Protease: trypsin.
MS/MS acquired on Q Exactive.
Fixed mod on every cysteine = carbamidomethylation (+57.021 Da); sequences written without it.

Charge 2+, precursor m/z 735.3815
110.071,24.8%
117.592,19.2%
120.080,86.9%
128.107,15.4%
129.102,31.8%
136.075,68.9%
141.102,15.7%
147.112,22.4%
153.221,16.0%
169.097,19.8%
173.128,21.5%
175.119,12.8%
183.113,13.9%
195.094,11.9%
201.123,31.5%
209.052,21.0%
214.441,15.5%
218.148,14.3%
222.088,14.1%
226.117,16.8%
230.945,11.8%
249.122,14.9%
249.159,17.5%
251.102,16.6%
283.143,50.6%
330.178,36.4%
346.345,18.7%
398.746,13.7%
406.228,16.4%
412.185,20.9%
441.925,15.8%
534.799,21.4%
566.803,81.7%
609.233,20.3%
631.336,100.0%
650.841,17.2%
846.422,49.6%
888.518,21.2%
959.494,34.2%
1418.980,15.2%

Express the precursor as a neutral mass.
A neutral mass of 1468.748 Da follows from (m/z − 1.00728) × 2.

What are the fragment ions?
y6 at 631.336, immonium F at 120.080, immonium Y at 136.075, y8 at 846.422, b3-H2O at 330.178, y1-H2O at 129.102, b2 at 201.123, y1 at 147.112, a2 at 173.128, int. TFY at 412.185, int. QP at 226.117, y4 at 406.228, int. TF at 249.122, y2 at 218.148, b2-H2O at 183.113

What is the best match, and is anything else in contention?
VTFYLSQPQTSAK, probability 99%

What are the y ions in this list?
y1, y2, y4, y6 and y8.